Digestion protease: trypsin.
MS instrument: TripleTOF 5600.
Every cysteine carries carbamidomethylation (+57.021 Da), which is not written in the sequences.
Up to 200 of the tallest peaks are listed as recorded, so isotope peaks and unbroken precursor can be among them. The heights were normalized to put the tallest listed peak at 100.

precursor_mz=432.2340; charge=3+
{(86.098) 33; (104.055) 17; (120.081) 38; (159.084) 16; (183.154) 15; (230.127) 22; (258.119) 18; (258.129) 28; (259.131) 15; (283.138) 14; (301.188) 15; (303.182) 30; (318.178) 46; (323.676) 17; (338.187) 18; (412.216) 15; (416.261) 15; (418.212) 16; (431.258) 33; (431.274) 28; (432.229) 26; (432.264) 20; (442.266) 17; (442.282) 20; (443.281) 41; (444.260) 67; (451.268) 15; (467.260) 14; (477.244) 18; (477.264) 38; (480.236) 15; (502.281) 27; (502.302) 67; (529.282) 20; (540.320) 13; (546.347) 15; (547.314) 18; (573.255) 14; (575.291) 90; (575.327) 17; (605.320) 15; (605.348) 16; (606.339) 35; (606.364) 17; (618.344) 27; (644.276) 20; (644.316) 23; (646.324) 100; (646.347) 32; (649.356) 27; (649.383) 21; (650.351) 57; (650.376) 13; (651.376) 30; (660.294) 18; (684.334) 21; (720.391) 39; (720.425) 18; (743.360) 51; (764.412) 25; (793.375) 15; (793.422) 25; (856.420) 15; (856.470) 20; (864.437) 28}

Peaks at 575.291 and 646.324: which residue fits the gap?
Gap of 71.033 observed, consistent with residue mass 71.037 for alanine (A).

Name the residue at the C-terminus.
K = lysine.

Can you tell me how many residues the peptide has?
Length: 12 residues.

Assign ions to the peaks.
318.18 = y3; 502.30 = y5; 649.36 = y6; 720.39 = y7; 444.26 = b4; 575.29 = b5; 646.32 = b6; 323.68 = b6++; 864.44 = b8; 303.18 = a3; 416.26 = a4; 86.10 = imm L/I; 104.06 = imm M; 120.08 = imm F

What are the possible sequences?
RSSIMAFAIGNK
Reliability: secure
Runners-up: none found

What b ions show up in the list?
b4, b5, b6 and b8.

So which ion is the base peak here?
Assignment for m/z 646.324: b6, i.e. the first 6 residues (RSSIMA), charge 1+.

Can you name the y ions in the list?
y3, y5, y6 and y7.

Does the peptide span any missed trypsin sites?
Cleavage was missed after R1, for a total of 1.